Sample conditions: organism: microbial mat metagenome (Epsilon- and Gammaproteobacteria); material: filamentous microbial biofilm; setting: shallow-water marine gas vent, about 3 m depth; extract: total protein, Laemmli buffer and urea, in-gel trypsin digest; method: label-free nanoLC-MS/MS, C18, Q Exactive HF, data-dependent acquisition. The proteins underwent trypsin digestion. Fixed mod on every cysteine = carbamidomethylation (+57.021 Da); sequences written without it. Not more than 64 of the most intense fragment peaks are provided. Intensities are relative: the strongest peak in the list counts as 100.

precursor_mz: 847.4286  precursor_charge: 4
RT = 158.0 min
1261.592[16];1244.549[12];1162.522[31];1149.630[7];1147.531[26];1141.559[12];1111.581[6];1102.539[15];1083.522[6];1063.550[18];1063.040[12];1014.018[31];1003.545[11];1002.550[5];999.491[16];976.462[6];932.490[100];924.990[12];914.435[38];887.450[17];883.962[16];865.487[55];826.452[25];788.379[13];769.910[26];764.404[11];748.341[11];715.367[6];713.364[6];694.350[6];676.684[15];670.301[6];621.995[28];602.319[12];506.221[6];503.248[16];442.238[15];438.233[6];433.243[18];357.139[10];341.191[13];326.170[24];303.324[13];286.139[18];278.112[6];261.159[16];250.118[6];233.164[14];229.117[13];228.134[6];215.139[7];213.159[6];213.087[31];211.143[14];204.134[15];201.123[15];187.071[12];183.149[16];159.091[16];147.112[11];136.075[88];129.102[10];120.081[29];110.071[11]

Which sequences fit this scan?
ASSEPIYEVGEVVYPDIIM[Oxidation]IYHPQVVTHGK - 0.99

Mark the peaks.
110.07: Imm-H
129.10: y1-18
136.08: Imm-Y
147.11: y1
183.15: internal PI-28
187.07: internal GE
201.12: internal VT
204.13: y2
211.14: internal PI
213.09: internal PD
228.13: internal QV
229.12: internal EV
286.14: internal EVG
326.17: internal PDI
341.19: y3
357.14: b4-18
433.24: y8(2+)
442.24: y4
503.25: internal EPIY
602.32: internal PIYEV
622.00: y16(3+)
713.36: y12(2+)
748.34: b7
769.91: y13(2+)
826.45: y14(2+)
865.49: y8
883.96: y15(2+)
932.49: y16(2+)
976.46: b9
1002.55: y9
1014.02: y17(2+)
1063.55: y18(2+)
1162.52: b11
1261.59: b12

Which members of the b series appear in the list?
b7, b9, b11 and b12.

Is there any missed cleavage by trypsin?
None were missed.

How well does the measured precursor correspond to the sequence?
The computed m/z is 847.4299; the error is therefore -1.5 ppm.

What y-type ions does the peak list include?
y1, y2, y3, y4, y8, y9, y12, y13, y14, y15, y16, y17 and y18.